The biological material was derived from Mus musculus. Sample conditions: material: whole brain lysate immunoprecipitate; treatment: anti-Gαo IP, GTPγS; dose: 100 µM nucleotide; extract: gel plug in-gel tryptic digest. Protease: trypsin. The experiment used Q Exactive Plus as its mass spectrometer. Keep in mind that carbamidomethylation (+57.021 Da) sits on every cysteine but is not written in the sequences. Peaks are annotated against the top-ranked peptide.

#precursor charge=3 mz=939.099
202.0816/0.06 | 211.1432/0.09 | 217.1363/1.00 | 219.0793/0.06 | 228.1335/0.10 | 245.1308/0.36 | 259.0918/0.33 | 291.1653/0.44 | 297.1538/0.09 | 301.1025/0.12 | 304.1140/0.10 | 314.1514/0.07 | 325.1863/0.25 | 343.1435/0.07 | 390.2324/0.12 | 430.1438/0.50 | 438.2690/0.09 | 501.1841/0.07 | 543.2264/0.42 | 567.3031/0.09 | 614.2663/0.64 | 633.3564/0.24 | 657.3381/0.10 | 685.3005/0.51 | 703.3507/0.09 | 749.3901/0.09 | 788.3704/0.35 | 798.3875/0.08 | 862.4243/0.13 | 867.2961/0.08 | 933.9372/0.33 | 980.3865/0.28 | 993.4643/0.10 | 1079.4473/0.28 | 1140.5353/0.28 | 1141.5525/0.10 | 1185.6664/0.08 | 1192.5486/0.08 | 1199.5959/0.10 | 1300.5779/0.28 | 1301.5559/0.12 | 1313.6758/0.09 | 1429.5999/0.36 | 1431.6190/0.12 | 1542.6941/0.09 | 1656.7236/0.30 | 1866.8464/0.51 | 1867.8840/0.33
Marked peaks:
| m/z | ion |
|---|---|
| 291.17 | y3 +SGK |
| 390.23 | y4 +V |
| 633.36 | y6 +KD |
| 862.42 | y8 +ND |
| 993.46 | y9 +M |
| 1140.54 | y10 +F |
| 1300.58 | y11 +C |
| 1429.60 | y12 +E |
| 1542.69 | y13 +I |
| 1656.72 | y14 +N |
| 1866.85 | y16 +PL |
| 933.94 | y16²⁺ |
| 245.13 | b2 +LM |
| 314.15 | b3-H2O |
| 1141.55 | b11-H2O |
| 217.14 | a2 |
| 202.08 | internal-SN |
| 211.14 | internal-LP |
| 219.08 | internal-MS |
| 228.13 | internal-LN |
| 304.11 | internal-STD |
| 325.19 | internal-PLN |
| 438.27 | internal-LPLN |
Best candidate: LMSSNSTDLPLNIECFMNDKDVSGK
ID confidence: 99%
PTMs: only the fixed ones; Share of listed intensity explained: 52%; Bonds covered: 12 of 24; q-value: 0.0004; Source protein: Heat shock protein 105 kDa (Hsph1, Q61699); Position in protein: 276-300; Organism: Mus musculus; Precursor neutral mass: 2814.275 Da